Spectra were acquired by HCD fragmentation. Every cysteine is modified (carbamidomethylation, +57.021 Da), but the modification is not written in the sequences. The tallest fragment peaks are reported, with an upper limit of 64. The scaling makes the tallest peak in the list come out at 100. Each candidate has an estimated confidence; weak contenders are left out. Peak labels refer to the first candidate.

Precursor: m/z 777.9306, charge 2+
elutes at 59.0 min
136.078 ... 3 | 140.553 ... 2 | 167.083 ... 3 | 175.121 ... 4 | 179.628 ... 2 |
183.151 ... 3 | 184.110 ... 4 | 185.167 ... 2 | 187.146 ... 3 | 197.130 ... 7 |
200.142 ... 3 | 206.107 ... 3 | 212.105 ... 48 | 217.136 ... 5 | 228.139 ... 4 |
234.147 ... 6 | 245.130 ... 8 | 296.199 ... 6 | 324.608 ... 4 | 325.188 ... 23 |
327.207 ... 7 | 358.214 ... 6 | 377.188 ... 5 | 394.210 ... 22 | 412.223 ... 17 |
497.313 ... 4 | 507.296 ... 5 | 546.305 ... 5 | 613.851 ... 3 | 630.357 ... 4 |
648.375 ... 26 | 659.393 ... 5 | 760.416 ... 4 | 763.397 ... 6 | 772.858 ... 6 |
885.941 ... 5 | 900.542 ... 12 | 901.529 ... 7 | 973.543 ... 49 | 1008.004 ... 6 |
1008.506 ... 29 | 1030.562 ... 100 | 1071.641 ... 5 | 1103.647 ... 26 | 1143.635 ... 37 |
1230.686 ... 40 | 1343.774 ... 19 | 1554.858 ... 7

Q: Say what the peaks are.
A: [(175.121, "y(1)"), (648.375, "y(6)"), (763.397, "y(7)"), (973.543, "y(9)"), (1030.562, "y(10)"), (1143.635, "y(11)"), (1230.686, "y(12)"), (1343.774, "y(13)"), (212.105, "b(2)"), (325.188, "b(3)"), (412.223, "b(4)"), (245.130, "y(2)-NH3"), (358.214, "y(3)-NH3"), (630.357, "y(6)-H2O"), (394.210, "b(4)-H2O"), (507.296, "b(5)-H2O"), (184.110, "a(2)"), (1554.858, "p"), (200.142, "int. NL-CO"), (228.139, "int. NL")]

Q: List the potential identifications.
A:
  PNLSLGPIDSSVLSR (very high)